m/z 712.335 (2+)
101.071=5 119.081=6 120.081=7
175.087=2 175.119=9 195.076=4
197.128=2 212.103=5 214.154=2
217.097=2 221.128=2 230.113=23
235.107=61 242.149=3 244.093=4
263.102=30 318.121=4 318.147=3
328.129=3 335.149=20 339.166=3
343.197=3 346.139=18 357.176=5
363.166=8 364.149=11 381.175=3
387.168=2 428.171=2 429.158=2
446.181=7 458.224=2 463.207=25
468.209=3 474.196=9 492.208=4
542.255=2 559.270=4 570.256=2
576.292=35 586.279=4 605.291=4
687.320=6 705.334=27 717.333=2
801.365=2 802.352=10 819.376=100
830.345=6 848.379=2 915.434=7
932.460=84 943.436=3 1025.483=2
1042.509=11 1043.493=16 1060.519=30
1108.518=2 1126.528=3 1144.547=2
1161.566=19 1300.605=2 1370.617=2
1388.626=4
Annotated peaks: 101.071 -> imm. Q; 120.081 -> imm. F; 175.119 -> y1; 212.103 -> int TQ-H2O; 214.154 -> int QL-CO; 230.113 -> int TQ; 235.107 -> a2; 242.149 -> int QL; 244.093 -> int NE; 263.102 -> b2; 318.121 -> y2-NH3; 335.149 -> y2; 339.166 -> int LNE-H2O; 343.197 -> int TQL; 346.139 -> b3-H2O; 357.176 -> int LNE; 364.149 -> b3; 446.181 -> y3-NH3; 458.224 -> y7-NH3++; 463.207 -> y3; 474.196 -> b4-H2O; 492.208 -> b4; 559.270 -> y4-NH3; 576.292 -> y4; 605.291 -> b5; 687.320 -> y5-H2O; 705.334 -> y5; 801.365 -> y6-H2O; 802.352 -> y6-NH3; 819.376 -> y6; 848.379 -> b7; 915.434 -> y7-NH3; 932.460 -> y7; 1042.509 -> y8-H2O; 1043.493 -> y8-NH3; 1060.519 -> y8; 1144.547 -> y9-NH3; 1161.566 -> y9
Peptide: DFTQLNELQC[Carbamidomethyl]R
Estimated probability: 99%
PTMs: carbamidomethylation on C10; Chemical formula: C59H94N18O21S; Theoretical neutral mass: 1422.6562 Da; Precursor neutral mass: 1422.655 Da; Order taken from the database: D1-F2

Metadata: Digest: trypsin. Mass spectrometer used: Orbitrap Fusion Lumos.